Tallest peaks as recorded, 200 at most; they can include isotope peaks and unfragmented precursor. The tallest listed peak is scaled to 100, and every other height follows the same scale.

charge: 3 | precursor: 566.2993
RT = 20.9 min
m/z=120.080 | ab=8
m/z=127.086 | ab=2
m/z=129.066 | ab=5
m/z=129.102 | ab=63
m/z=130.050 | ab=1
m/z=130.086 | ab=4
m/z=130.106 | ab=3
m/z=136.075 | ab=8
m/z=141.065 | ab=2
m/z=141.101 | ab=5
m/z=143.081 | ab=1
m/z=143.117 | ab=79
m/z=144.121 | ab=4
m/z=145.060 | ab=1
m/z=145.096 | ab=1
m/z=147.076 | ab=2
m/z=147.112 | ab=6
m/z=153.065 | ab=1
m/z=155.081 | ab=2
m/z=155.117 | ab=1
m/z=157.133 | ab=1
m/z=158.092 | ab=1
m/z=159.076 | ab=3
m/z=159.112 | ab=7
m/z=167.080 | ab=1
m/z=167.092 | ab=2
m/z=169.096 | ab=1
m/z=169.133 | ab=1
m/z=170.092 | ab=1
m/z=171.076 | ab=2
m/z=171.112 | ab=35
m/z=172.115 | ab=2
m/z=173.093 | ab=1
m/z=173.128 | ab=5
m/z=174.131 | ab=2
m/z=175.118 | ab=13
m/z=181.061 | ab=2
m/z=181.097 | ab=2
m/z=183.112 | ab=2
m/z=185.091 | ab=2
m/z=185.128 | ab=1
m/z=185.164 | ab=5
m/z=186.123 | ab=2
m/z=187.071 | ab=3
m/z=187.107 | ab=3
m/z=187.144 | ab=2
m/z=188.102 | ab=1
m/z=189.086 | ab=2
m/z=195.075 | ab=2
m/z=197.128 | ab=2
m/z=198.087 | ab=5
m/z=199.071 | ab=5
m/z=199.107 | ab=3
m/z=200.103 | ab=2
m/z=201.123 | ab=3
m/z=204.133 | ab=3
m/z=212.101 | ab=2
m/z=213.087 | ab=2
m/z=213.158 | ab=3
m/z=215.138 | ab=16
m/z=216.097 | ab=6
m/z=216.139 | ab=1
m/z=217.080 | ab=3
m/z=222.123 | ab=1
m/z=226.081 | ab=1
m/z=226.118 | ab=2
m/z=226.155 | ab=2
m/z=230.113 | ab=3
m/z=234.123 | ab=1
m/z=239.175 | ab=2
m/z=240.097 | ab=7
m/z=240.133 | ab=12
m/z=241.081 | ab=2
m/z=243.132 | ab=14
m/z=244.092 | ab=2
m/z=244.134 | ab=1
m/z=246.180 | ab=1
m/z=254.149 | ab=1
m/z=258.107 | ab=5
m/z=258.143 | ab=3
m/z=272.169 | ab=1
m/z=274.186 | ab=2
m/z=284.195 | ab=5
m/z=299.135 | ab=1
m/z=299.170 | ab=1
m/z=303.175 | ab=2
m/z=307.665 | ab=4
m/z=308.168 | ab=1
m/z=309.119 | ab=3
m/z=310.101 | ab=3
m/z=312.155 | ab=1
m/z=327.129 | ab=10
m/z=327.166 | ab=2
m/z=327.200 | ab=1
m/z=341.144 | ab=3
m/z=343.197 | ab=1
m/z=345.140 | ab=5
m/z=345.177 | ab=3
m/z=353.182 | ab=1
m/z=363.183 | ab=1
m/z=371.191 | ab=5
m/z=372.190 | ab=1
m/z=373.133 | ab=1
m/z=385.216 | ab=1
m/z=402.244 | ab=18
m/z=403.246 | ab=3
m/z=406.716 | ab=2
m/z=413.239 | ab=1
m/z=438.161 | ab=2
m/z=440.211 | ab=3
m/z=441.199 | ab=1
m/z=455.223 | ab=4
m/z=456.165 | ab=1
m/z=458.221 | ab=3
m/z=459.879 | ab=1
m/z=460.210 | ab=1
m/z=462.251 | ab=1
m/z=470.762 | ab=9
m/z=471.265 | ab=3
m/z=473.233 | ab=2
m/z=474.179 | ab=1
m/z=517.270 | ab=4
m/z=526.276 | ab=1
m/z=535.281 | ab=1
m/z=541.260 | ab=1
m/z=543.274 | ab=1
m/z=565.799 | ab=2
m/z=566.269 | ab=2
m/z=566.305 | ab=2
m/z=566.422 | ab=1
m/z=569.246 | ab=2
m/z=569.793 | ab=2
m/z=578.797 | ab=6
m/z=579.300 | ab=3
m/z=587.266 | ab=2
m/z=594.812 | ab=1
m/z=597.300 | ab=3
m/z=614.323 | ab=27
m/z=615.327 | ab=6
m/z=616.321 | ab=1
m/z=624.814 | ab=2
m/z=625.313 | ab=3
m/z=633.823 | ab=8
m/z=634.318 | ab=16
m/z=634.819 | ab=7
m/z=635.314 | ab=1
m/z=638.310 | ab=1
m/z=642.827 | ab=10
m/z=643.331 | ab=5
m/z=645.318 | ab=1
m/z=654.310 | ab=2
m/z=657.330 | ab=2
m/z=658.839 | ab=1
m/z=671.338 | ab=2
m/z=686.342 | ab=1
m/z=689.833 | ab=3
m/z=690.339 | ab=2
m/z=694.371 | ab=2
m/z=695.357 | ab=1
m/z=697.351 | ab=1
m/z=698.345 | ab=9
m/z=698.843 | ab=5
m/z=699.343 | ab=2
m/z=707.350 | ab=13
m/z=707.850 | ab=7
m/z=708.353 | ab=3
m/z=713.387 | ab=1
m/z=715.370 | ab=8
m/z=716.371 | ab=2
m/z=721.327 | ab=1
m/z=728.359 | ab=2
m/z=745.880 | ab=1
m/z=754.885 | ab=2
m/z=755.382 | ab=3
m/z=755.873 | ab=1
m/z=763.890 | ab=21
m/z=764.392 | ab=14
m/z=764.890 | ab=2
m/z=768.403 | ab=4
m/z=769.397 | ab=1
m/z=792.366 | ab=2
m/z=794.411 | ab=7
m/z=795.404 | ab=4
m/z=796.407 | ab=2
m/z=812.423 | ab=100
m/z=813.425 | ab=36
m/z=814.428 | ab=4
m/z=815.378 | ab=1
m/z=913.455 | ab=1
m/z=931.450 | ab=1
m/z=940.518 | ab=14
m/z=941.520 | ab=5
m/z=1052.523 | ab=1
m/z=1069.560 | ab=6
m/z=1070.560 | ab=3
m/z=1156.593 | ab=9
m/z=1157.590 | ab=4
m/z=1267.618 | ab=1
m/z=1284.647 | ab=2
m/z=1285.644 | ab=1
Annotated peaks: 175.118 = y1 | 274.186 = y2 | 402.244 = y3 | 517.270 = y4 | 614.323 = y5 | 307.665 = y5^2 | 715.370 = y6 | 812.423 = y7 | 406.716 = y7^2 | 940.518 = y8 | 470.762 = y8^2 | 1069.560 = y9 | 535.281 = y9^2 | 1156.593 = y10 | 578.797 = y10^2 | 1284.647 = y11 | 642.827 = y11^2 | 707.350 = y12^2 | 763.890 = y13^2 | 171.112 = b2 | 284.195 = b3 | 413.239 = b4 | 158.092 = y1-NH3 | 385.216 = y3-NH3 | 597.300 = y5-NH3 | 698.345 = y6-NH3 | 794.411 = y7-H2O | 462.251 = y8-NH3^2 | 1052.523 = y9-NH3 | 526.276 = y9-H2O^2 | 569.793 = y10-H2O^2 | 1267.618 = y11-NH3 | 633.823 = y11-H2O^2 | 634.318 = y11-NH3^2 | 754.885 = y13-H2O^2 | 755.382 = y13-NH3^2 | 143.117 = a2 | 181.097 = int. PT-H2O | 185.091 = int. PD-CO | 185.164 = int. VL-CO | 188.102 = int. QS-CO | 189.086 = int. SE-CO | 198.087 = int. QS-H2O | 199.071 = int. SE-H2O | 199.107 = int. PT | 213.087 = int. PD | 213.158 = int. VL | 215.138 = int. LE-CO | 216.097 = int. QS | 217.080 = int. SE | 226.155 = int. KP | 230.113 = int. EQ-CO | 240.097 = int. EQ-H2O | 240.133 = int. EK-H2O | 243.132 = int. LE | 244.092 = int. DQ | 258.107 = int. EQ | 258.143 = int. EK | 327.129 = int. EQS-H2O | 327.166 = int. SEK-H2O | 327.200 = int. KPT | 341.144 = int. PDQ | 345.140 = int. EQS | 345.177 = int. SEK | 353.182 = int. LEQ-H2O | 371.191 = int. LEQ | 440.211 = int. PDQV | 458.221 = int. LEQS | 473.233 = int. QSEK | 474.179 = int. EQSE | 638.310 = int. PTPDQV | 144.121 = a2 iso1 | 172.115 = b2 iso1 | 216.139 = int. LE-CO iso1 | 244.134 = int. LE iso1 | 308.168 = y5^2 iso1 | 372.190 = int. LEQ iso1 | 403.246 = y3 iso1 | 471.265 = y8^2 iso1 | 579.300 = y10^2 iso1 | 615.327 = y5 iso1 | 634.819 = y11-NH3^2 iso1 | 635.314 = y11-NH3^2 iso2 | 643.331 = y11^2 iso1 | 699.343 = y6-NH3 iso1 | 707.850 = y12^2 iso1 | 708.353 = y12^2 iso2 | 716.371 = y6 iso1 | 764.392 = y13^2 iso1 | 764.890 = y13^2 iso2 | 813.425 = y7 iso1 | 814.428 = y7 iso2 | 941.520 = y8 iso1 | 1070.560 = y9 iso1 | 1157.590 = y10 iso1 | 1285.644 = y11 iso1
Call: AVLEQSEKPTPDQVR
Conf.: near certain, 99%
Other candidates: n/a
Elemental formula: C72H121N21O26
Calculated monoisotopic mass: 1695.8792 Da
Intensity explained: 73%
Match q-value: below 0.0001
Source protein: DUF1995 domain-containing protein (PTTT1_LOCUS54651, A0A8J9SH41)
Residues: 307-321
Taxon: Phaeodactylum tricornutum
Precursor neutral mass: 1695.876 Da
Residues the ladder does not order: A1-V2

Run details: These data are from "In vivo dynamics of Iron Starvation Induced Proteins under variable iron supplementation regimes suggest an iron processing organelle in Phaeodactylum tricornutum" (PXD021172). The sample was prepared from Phaeodactylum tricornutum. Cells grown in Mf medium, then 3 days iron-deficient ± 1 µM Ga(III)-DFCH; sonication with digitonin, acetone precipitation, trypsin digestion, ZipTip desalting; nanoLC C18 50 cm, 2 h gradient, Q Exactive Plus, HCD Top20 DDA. Sample details: material: cells. Digestion protease: trypsin. Note that the instrument was Q Exactive Plus.